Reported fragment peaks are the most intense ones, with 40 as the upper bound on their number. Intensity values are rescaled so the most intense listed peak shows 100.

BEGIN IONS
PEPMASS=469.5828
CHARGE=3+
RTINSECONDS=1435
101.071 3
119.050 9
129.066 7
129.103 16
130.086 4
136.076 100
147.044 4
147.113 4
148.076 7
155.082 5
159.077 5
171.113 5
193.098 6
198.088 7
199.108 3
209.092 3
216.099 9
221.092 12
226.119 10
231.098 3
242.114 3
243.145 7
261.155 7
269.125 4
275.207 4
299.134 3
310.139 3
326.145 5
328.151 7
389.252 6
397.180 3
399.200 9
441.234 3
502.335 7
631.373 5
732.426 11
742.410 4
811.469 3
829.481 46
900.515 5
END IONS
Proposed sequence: YGSAGAAPTELNKK (99%)
Formula: C61H99N17O21
Precursor mass error: +4.6 ppm
Share of listed intensity explained: 79%
Observed mass: 1405.727 Da
Peak labels: int AG-CO at 101.071, int AG at 129.066, y1-H2O at 129.103, y1-NH3 at 130.086, immonium Y at 136.076, y1 at 147.113, int SA at 159.077, int PT-CO at 171.113, a2 at 193.098, int GSA-H2O at 198.088, int PT at 199.108, int GSA at 216.099, b2 at 221.092, int TE at 231.098, int NK at 243.145, y2 at 275.207, int PTE-H2O at 310.139, int PTE at 328.151, y3 at 389.252, int PTEL at 441.234, y4 at 502.335, y5 at 631.373, y6 at 732.426, y7-H2O at 811.469, y7 at 829.481, y8 at 900.515

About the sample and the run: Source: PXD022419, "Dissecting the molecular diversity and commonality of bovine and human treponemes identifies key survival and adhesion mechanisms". Sample conditions: material: cell pellet. The proteins were cleaved with trypsin. Instrument | Q Exactive.